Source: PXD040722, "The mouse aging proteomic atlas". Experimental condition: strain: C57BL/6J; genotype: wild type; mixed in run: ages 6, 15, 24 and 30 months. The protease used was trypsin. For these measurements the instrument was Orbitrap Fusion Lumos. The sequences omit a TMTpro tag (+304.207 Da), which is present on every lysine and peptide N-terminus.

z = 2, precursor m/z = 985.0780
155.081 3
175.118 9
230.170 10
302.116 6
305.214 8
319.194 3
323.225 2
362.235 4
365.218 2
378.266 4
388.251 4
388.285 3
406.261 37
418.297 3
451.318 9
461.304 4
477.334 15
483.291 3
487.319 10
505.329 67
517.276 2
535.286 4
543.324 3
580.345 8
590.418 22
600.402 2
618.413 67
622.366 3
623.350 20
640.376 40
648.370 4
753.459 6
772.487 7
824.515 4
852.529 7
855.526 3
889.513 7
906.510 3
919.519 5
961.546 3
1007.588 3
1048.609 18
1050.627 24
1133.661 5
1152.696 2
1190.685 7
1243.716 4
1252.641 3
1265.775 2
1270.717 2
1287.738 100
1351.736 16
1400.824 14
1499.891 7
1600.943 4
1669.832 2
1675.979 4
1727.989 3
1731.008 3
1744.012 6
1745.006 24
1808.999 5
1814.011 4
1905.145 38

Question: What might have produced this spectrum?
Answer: TVIPGM(+15.99)PTVIPPGLTR
Est. probability: 0.99

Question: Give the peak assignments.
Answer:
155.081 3 internal PG
175.118 9 y(1)+
230.170 10 ?
302.116 6 internal PGM(+15.99)
305.214 8 tag ion
319.194 3 ?
323.225 2 ?
362.235 4 ?
365.218 2 internal IPPG
378.266 4 a(1)+
388.251 4 ?
388.285 3 ?
406.261 37 b(1)+
418.297 3 ?
451.318 9 ?
461.304 4 ?
477.334 15 a(2)+
483.291 3 ?
487.319 10 b(2)-H2O+
505.329 67 b(2)+
517.276 2 ?
535.286 4 ?
543.324 3 y(5)+
580.345 8 ?
590.418 22 a(3)+
600.402 2 b(3)-H2O+
618.413 67 b(3)+
622.366 3 y(6)-H2O+
623.350 20 y(6)-NH3+
640.376 40 y(6)+
648.370 4 ?
753.459 6 y(7)+
772.487 7 b(5)+
824.515 4 ?
852.529 7 y(8)+
855.526 3 b(6)-CH4SO+
889.513 7 ?
906.510 3 ?
919.519 5 b(6)+
961.546 3 ?
1007.588 3 ?
1048.609 18 ?
1050.627 24 y(10)+
1133.661 5 y(11)-CH4SO+
1152.696 2 b(9)-CH4SO+
1190.685 7 y(12)-CH4SO+
1243.716 4 ?
1252.641 3 ?
1265.775 2 b(10)-CH4SO+
1270.717 2 ?
1287.738 100 y(13)-CH4SO+
1351.736 16 y(13)+
1400.824 14 y(14)-CH4SO+
1499.891 7 y(15)-CH4SO+
1600.943 4 ?
1669.832 2 ?
1675.979 4 b(14)-H2O+
1727.989 3 ?
1731.008 3 ?
1744.012 6 ?
1745.006 24 ?
1808.999 5 ?
1814.011 4 ?
1905.145 38 ?

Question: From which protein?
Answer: Splicing factor 1 (Sf1, Q64213), residues 31 to 46.